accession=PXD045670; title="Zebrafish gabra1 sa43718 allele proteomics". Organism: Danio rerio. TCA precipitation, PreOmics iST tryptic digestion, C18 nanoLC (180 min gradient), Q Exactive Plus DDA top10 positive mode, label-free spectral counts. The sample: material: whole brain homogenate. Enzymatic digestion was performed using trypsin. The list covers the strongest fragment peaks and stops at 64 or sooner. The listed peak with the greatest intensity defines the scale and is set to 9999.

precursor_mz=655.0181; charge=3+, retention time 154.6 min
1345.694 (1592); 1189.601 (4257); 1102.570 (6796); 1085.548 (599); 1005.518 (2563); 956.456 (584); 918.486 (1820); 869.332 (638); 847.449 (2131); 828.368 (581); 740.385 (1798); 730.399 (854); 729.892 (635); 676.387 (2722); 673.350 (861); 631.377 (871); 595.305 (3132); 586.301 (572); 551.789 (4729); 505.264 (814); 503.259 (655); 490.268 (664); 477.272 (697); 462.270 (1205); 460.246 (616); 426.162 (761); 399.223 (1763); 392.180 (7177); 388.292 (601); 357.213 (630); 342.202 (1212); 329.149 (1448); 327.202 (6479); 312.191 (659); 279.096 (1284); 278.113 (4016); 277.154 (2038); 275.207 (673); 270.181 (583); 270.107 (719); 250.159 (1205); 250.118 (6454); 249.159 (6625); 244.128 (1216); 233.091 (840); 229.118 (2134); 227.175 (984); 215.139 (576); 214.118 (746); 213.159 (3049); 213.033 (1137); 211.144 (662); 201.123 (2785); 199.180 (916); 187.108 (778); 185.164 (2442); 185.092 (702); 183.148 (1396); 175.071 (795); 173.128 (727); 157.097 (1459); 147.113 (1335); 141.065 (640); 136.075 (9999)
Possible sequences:
1. LYDLLGVSPSASENELKK: very likely, 85%
2. LYDILGVSPSASENELKK: long shot, 15%
Precursor error: +0.8 ppm
Intensity explained: 64%
Bonds covered: 13 of 17
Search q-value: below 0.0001
Measured neutral mass: 1962.032 Da
Peak assignments, taking the likeliest candidate: imm Y at 136.08 | y1+ at 147.11 | internal-GV at 157.10 | internal-SP at 185.09 | internal-VS at 187.11 | internal-LL-CO at 199.18 | internal-DL-CO at 201.12 | internal-LL at 227.18 | internal-DL at 229.12 | internal-GVS at 244.13 | a2+ at 249.16 | internal-LGV at 270.18 | y2+ at 275.21 | b2+ at 277.15 | internal-YD at 279.10 | internal-DLL at 342.20 | internal-LGVS at 357.21 | y3+ at 388.29 | b3+ at 392.18 | internal-DLLG at 399.22 | a4+ at 477.27 | y9++ at 503.26 | b4+ at 505.26 | y10++ at 551.79 | y11-H2O++ at 586.30 | y11++ at 595.31 | y5+ at 631.38 | y13++ at 673.35 | y14++ at 729.89 | y14++ isotope at 730.40 | y7+ at 847.45 | y8+ at 918.49 | y9+ at 1005.52 | y10-NH3+ at 1085.55 | y10+ at 1102.57 | y11+ at 1189.60 | y13+ at 1345.69